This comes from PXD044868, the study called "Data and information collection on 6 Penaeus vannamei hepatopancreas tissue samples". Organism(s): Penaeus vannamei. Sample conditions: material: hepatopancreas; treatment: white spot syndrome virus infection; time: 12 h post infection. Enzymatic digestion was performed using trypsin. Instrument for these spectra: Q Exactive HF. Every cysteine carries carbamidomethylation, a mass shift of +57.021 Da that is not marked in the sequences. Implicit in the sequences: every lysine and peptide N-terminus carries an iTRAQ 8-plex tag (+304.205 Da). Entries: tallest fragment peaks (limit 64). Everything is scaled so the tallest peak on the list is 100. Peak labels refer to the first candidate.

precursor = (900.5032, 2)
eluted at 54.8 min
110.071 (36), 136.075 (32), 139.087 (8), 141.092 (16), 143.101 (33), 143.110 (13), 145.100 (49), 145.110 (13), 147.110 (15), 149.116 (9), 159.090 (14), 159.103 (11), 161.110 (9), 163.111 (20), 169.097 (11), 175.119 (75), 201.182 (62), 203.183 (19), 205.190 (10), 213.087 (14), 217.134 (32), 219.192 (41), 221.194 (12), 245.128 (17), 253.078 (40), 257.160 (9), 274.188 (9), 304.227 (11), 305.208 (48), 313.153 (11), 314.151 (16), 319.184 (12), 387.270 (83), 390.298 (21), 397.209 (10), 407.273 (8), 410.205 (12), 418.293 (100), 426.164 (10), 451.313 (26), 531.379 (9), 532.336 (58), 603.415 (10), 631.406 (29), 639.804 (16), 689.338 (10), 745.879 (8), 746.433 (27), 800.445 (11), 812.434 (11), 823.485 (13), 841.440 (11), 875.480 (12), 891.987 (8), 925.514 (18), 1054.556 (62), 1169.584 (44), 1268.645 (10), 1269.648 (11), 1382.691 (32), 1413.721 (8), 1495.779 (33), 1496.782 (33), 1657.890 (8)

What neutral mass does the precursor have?
Mass (neutral) 1798.992 Da, computed as (m/z − 1.00728) × 2.

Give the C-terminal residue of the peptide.
The residue is arginine (R).

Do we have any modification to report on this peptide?
Yes, it is modified: deamidation on N4.

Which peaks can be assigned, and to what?
136.08 (Y immonium); 175.12 (y1+); 257.16 (y2-NH3+); 274.19 (y2+); 387.27 (y3+); 390.30 (a1+); 418.29 (b1+); 426.16 (int. FYD); 532.34 (b2+); 603.42 (a3+); 631.41 (b3+); 746.43 (b4+); 812.43 (y6+); 875.48 (b5+); 891.99 (precursor-NH3++); 925.51 (y7+); 1054.56 (y8+); 1169.58 (y9+); 1268.65 (y10+); 1269.65 (y10+ iso1); 1382.69 (y11+); 1413.72 (b9+)

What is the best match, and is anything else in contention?
INVN(deam)EIFYDLVR 0.90

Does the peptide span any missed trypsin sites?
It has none.

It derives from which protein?
small monomeric GTPase (C7M84_008054, A0A3R7M6R9), residues 151 to 162; it is shared, with other genes numbering 2.

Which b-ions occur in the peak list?
b1, b2, b3, b4, b5 and b9.

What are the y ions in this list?
y1, y2, y3, y6, y7, y8, y9, y10 and y11.